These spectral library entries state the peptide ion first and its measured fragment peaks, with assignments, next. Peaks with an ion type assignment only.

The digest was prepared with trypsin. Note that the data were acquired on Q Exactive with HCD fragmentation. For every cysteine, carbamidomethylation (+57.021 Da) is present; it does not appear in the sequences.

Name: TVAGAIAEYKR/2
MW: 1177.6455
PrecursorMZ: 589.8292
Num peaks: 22
84.045 21 immonium E-H2O
84.081 18 immonium K-NH3
86.097 77 immonium L/I
102.055 12 immonium E
136.075 21 immonium Y
158.091 6 y1-NH3
173.128 100 a2
175.118 39 y1
183.112 6 b2-H2O
200.102 6 internal AGA
201.122 54 b2
228.133 9 internal VAG
242.149 12 internal GAI
382.208 9 b5-H2O
400.219 6 b5
454.253 8 y8 2+
489.770 36 y9 2+
595.310 6 y4
666.357 24 y5
779.438 16 y6
907.494 24 y8
978.531 60 y9
ID confidence: very high, 99%

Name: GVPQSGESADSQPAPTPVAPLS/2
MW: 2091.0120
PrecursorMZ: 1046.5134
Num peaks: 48
169.096 10 internal PA
169.133 5 internal VP-CO
183.149 31 internal PL-CO
197.128 6 internal VP
199.107 3 internal PT
201.122 7 y2-H2O
211.143 44 internal PL
219.133 8 y2
226.118 11 internal PQ
268.164 14 internal PVA
282.180 12 internal APL
298.175 9 y3-H2O
313.148 3 internal PQS
316.185 100 y3
367.195 4 internal PAPT
369.212 5 y4-H2O
370.171 3 internal PQSG
384.186 9 internal SQPA
387.222 49 y4
395.227 6 internal PTPV
466.267 14 internal PTPVA
478.301 4 internal PVAPL
499.213 11 internal PQSGE
563.317 6 internal PAPTPV
583.342 40 y6
586.243 3 internal PQSGES
655.303 5 b7
742.332 3 b8
763.427 2 y8-H2O
781.443 23 y8
795.359 2 b9-H2O
813.370 6 b9
852.479 3 y9
928.393 5 b10
949.532 44 y10
1015.423 4 b11
1115.489 4 a12
1125.477 11 b12-H2O
1143.487 31 b12
1293.562 6 b14-H2O
1311.575 21 b14
1491.664 8 b16-H2O
1509.673 19 b16
1687.795 3 b18-H2O
1688.777 4 b18-NH3
1705.798 16 b18
1758.825 7 b19-H2O
1776.830 30 b19
ID confidence: very high, 99%

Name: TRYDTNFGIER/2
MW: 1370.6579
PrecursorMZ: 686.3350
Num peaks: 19
102.055 10 immonium E
112.086 9 immonium R-NH3
120.080 20 immonium F
136.075 28 immonium Y
158.091 11 y1-NH3
175.118 100 y1
241.129 25 b2-NH3
258.154 8 b2
287.134 15 y2-NH3
536.244 36 b4
677.338 25 parent-H2O 2+
677.827 37 parent-NH3 2+
819.408 7 y7-NH3
836.424 47 y7
951.442 9 y8
955.411 11 b8
1068.504 14 b9
1114.516 36 y9
1197.553 26 b10
ID confidence: very high, 99%

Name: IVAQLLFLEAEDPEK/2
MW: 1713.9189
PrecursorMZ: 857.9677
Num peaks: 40
120.080 15 immonium F
129.102 7 y1-H2O
143.118 10 internal VA-CO
147.112 9 y1
171.112 8 internal VA
185.164 59 a2
199.180 18 internal LL-CO
200.102 27 internal AQ
213.159 56 b2
227.102 6 internal PE
227.175 16 internal LL
242.149 10 internal QL
261.159 4 internal LF
284.195 16 b3
299.170 19 internal VAQ
313.186 28 internal AQL
355.232 5 internal QLL
373.207 56 y3
384.260 5 a4
412.254 38 b4
426.270 12 internal AQLL
470.220 4 y4-H2O
488.229 21 y4
497.342 10 a5
508.311 7 b5-NH3
525.338 35 b5
617.273 10 y5
638.426 9 b6
688.310 23 y6
707.362 5 y12-H2O 2+
785.486 6 b7
817.350 39 y7
930.436 48 y8
1059.503 6 y9-H2O
1077.505 100 y9
1190.588 78 y10
1303.669 45 y11
1414.695 6 y12-NH3
1431.734 14 y12
1502.769 40 y13
ID confidence: very high, 99%